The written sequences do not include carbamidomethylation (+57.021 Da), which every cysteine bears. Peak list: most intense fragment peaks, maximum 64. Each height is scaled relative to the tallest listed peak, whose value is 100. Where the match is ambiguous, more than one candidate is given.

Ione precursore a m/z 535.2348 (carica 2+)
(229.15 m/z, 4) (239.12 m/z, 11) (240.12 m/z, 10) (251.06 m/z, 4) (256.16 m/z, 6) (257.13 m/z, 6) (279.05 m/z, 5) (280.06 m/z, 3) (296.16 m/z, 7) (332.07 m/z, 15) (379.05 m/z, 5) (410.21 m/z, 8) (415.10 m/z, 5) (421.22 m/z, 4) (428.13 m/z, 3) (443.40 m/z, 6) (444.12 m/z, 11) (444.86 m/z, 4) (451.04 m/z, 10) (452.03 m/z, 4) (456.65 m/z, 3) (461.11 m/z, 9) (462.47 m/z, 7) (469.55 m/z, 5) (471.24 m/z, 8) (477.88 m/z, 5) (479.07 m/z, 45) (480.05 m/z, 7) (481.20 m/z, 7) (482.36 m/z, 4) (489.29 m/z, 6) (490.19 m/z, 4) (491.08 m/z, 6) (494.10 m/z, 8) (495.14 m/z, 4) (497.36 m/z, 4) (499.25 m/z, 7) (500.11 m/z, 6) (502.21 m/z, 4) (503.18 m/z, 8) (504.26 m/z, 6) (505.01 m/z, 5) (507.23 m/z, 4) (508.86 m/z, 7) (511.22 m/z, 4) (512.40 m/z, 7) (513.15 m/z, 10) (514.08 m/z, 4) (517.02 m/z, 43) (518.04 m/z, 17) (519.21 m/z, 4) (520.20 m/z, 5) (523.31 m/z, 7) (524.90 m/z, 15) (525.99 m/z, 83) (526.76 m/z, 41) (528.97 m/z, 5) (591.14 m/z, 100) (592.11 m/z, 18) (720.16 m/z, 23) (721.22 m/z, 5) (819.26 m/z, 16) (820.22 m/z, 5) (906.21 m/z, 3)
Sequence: YSVEPN(deam)GM(ox)R, probability 98%
Monoisotopic mass: 1068.4546 Da; Precursor mass error: +0.4 ppm; Bond coverage: 6 of 8; From protein: Probable L,D-transpeptidase YnhG (ynhG, P76193); Location: 239-247; Taxon: Escherichia coli; Measured neutral mass: 1068.455 Da; Residues the ladder does not order: G7-R9
Marked peaks: 591.14 (y5), 525.99 (parent-H2O++), 479.07 (b4), 720.16 (y6), 592.11 (y5 M+1), 819.26 (y7), 332.07 (b3-H2O), 461.11 (b4-H2O), 494.10 (y4), 480.05 (b4 M+1), 379.05 (y3), 820.22 (y7 M+1), 721.22 (y6 M+1), 495.14 (y4 M+1), 251.06 (b2), 906.21 (y8)

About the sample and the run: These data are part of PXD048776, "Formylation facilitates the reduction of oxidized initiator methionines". Sample origin: Escherichia coli. Conditions of this sample: method: C18 nanoLC, Orbitrap Fusion Lumos, positive mode, DDA CID. Digest: trypsin. Which fragmentation method? CID. Fragment m/z values are accurate only to about 0.5.